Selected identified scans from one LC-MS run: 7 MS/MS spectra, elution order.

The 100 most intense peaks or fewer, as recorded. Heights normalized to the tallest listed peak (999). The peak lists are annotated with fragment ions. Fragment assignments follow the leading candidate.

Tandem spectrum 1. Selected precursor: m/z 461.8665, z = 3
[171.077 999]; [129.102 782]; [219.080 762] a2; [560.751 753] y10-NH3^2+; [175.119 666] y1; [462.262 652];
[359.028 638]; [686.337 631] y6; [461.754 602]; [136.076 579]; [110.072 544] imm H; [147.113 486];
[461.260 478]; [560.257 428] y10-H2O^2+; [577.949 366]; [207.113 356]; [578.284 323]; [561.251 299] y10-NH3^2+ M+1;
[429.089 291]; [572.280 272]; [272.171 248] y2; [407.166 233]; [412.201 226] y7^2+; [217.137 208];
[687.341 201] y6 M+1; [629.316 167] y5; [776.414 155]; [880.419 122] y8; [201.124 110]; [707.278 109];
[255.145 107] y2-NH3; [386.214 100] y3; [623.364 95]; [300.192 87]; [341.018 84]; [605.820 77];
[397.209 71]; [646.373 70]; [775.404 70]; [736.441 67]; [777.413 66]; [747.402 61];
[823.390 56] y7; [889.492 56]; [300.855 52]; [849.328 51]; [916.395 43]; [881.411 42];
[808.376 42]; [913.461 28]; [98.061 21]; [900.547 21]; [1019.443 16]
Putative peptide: DMQEGHGGWNPR
Probability: 0.99

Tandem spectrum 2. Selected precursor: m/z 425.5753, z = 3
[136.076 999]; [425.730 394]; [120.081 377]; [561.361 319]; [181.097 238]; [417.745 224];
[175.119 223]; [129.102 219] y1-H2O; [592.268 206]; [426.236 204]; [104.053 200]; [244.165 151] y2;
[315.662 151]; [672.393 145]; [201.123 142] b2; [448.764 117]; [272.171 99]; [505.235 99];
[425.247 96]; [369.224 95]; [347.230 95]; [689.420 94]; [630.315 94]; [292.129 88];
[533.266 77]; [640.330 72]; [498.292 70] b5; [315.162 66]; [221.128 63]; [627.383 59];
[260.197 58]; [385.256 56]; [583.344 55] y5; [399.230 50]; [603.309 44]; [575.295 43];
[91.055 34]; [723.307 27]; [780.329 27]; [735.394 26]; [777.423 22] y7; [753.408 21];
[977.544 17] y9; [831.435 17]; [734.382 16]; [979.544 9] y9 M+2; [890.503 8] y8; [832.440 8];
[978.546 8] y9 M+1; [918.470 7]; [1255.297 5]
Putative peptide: ISPSLGHPLEPK
Probability: 0.90

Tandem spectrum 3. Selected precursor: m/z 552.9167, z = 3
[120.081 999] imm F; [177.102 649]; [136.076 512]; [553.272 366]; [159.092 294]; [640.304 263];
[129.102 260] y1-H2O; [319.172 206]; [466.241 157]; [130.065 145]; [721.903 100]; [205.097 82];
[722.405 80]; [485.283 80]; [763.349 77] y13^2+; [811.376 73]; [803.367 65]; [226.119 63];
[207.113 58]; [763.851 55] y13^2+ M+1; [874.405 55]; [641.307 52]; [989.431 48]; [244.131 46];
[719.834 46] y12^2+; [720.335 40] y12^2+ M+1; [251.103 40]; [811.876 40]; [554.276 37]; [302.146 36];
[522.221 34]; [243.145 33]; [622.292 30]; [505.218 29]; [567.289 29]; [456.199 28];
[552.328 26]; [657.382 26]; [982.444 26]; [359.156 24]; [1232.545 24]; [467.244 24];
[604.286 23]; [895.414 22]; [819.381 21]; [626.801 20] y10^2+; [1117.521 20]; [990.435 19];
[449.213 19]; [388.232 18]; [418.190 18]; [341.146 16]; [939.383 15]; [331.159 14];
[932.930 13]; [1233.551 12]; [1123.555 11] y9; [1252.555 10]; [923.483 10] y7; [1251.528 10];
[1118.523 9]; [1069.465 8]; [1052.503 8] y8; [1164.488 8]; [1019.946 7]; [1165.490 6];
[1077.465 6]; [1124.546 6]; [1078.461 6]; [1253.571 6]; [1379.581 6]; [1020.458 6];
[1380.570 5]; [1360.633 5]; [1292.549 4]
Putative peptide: MSGEEAEIRFCEQK
Probability: 0.90

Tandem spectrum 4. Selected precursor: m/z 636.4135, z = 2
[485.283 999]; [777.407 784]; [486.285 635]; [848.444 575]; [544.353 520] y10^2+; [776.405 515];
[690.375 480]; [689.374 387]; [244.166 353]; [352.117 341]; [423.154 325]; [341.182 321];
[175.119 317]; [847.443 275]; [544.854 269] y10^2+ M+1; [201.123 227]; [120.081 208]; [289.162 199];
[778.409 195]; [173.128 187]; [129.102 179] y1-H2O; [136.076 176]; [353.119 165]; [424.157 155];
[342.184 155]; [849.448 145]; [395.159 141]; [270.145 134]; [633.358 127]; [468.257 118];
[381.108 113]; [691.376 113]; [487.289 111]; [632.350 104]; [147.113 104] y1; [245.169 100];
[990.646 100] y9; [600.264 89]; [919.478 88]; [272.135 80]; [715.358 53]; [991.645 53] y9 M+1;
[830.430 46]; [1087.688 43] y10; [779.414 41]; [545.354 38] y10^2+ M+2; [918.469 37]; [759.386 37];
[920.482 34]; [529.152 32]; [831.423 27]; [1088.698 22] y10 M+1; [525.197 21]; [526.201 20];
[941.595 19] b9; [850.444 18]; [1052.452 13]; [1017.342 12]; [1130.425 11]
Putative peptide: ALPPLPRPVALK
Probability: 0.90

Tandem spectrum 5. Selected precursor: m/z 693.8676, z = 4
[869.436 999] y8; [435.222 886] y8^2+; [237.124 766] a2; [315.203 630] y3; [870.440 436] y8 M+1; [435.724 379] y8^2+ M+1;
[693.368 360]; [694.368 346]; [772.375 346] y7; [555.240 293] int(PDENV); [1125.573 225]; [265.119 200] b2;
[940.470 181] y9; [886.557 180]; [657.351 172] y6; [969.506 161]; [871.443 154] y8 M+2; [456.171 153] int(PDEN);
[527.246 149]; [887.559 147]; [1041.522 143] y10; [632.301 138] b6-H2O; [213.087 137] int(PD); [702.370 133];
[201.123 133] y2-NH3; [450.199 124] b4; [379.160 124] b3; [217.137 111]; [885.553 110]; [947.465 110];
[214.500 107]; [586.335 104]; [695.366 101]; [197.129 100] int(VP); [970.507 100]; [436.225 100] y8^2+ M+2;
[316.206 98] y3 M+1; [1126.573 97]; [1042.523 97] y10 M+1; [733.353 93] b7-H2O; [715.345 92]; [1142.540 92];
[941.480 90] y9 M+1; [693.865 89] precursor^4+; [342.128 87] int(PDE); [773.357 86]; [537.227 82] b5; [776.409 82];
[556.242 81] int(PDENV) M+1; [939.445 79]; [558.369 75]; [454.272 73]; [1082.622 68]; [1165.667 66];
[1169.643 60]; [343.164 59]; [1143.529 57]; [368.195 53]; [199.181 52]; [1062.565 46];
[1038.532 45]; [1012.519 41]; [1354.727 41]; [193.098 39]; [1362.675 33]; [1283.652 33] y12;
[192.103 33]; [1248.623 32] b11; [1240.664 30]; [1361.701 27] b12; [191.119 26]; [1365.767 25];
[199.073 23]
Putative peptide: TYNASITLQQQLKELTAPDENVPAK
Probability: 0.99

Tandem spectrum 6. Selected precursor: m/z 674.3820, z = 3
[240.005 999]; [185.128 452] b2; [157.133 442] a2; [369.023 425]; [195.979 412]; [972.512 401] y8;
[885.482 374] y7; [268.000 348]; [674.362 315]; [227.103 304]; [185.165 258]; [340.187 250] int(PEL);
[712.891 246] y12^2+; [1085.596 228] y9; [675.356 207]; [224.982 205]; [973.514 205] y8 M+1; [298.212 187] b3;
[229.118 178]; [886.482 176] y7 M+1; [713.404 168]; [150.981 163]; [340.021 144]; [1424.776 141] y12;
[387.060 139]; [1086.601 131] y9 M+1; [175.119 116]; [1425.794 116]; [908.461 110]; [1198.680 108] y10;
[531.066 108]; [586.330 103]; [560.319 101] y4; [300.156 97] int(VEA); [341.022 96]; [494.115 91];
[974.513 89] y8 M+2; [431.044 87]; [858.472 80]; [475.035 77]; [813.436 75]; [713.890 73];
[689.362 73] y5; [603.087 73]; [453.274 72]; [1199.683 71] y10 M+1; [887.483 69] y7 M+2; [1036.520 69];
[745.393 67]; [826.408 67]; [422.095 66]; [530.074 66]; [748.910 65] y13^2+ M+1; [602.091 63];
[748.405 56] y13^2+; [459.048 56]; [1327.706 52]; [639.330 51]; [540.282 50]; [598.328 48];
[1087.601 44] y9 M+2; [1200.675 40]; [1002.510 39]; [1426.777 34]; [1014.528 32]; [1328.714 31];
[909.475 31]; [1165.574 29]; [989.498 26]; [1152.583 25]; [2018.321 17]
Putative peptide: ALIVEAPELLSPVEHYLK
Probability: 0.99

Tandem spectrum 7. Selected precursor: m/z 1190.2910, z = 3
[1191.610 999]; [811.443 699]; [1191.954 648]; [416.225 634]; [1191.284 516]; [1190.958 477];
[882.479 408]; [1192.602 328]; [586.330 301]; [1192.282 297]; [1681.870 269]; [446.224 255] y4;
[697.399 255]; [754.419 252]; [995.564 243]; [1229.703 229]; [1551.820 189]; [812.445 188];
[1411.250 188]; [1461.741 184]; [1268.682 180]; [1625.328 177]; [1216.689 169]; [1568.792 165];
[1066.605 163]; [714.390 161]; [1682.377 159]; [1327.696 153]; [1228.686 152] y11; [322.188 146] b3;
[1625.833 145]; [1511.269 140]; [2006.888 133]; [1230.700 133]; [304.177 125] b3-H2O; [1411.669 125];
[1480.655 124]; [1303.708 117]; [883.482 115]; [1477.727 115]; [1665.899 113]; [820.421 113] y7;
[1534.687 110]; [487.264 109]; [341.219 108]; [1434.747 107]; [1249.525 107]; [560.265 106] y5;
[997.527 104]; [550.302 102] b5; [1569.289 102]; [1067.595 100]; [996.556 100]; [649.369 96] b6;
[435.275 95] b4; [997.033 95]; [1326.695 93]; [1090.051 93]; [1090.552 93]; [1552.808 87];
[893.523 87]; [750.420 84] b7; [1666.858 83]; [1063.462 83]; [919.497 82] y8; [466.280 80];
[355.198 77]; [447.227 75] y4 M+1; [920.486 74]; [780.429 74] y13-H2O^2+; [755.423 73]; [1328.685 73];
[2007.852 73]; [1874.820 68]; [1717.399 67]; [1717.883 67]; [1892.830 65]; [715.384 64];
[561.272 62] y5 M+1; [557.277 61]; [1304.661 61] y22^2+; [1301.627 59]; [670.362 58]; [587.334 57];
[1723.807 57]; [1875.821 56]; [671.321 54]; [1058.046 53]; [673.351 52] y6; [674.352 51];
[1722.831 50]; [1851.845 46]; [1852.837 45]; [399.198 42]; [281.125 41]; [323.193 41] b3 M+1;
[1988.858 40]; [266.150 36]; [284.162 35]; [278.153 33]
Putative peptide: HALLDVTPNAVDRLNYAQWYPIVVFLNPDSK
Probability: 0.90

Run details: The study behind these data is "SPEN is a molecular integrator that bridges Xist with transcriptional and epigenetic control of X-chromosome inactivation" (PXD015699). The specimen is from Mus musculus. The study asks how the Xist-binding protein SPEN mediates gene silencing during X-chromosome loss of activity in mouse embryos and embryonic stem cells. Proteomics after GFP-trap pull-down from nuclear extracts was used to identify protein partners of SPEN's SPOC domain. Sample conditions: material: nuclear extract; extract: GFP-trap immunoprecipitate. Proteolytic enzyme: trypsin. Spectra were recorded on Q Exactive HF-X using HCD fragmentation.